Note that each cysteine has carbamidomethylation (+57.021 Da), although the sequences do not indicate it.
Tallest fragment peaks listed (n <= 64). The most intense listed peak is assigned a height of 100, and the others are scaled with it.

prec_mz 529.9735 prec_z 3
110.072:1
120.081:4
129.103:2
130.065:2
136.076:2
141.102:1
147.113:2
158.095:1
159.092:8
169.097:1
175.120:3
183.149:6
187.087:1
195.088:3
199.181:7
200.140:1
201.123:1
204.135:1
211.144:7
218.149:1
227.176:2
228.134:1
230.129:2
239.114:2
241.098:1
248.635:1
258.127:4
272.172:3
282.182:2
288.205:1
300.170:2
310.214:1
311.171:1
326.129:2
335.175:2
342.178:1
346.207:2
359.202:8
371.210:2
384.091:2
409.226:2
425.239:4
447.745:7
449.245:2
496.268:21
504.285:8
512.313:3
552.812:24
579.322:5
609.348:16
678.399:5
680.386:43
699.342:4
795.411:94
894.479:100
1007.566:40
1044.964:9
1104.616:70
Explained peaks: y1 175.12, y2 272.17, y3 359.20, y4 496.27, y4^2 248.64, y5 609.35, y6 680.39, y7 795.41, y8 894.48, y8^2 447.75, y9 1007.57, y9^2 504.29, y10 1104.62, y10^2 552.81, b2 227.18, y1-17 158.10, y3-17 342.18, y11-18^2 579.32, a2 199.18, internal AP-28 141.10, internal AP 169.10, internal PL-28 183.15, internal PL 211.14, internal APL 282.18, internal LW 300.17, internal PLV 310.21, internal LWA 371.21, internal PLVD 425.24, immonium H 110.07, immonium W 159.09
Likeliest peptide: LLWAPLVDALHSPR
Reliability: 99%
Competing matches: n/a
Calculated monoisotopic mass: 1586.8933 Da
Matched intensity: 88%
Bond coverage: 11 of 13
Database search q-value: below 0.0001
Protein: Acetyl-CoA transporter, putative (BN1205_038360, B9Q0M0)
Taxon: Toxoplasma gondii
Measured neutral mass: 1586.899 Da

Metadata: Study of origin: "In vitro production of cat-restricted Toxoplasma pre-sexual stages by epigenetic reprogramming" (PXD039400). The study covers Homo sapiens and Toxoplasma gondii RH. Conditions of this sample: strain: RH AP2XII-1 mAID / AP2XI-2 mAID; material: infected human foreskin fibroblast cells; genotype: AP2XII-1 and AP2XI-2 conditional double knockdown (auxin-inducible degron); treatment: indole-3-acetic acid (AP2 depletion); time: 48 h; medium: DMEM with 10% fetal bovine serum. Proteins were digested with trypsin. Data acquired on Q Exactive HF.